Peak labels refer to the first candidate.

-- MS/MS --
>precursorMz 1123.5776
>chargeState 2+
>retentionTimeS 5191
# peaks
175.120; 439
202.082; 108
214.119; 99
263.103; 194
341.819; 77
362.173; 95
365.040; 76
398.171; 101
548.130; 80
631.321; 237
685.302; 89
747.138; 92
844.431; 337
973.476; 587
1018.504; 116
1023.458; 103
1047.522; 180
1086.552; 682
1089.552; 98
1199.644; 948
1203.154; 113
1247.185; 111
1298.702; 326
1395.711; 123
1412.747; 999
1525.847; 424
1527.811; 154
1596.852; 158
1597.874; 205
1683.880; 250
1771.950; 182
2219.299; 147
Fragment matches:
- y1 +R, 175.12
- y5, 631.32
- y7 +NV, 844.43
- y8 +E, 973.48
- y9 +I, 1086.55
- y10 +L, 1199.64
- y11 +V, 1298.70
- y12 +N, 1412.75
- y13 +I, 1525.85
- y14 +A, 1596.85
- y15 +S, 1683.88
- b2 +FD, 263.10
- b3 +V, 362.17
- b10, 1047.52
- y12-NH3, 1395.71
- int NS, 202.08
- int VN, 214.12
Peptide matches: {"FDVNSSAINVLIENVNNLDR": 0.99}
Elemental formula: C96H156N28O34
Calculated mass: 2245.1339 Da
Cleavages seen: 13 of 19
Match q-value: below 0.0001
Observed mass: 2245.141 Da
Order taken from the database: F1-D2, N4-S5, N14-V15, N16-D19

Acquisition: Digestion: trypsin. For these spectra the fragmentation method was HCD.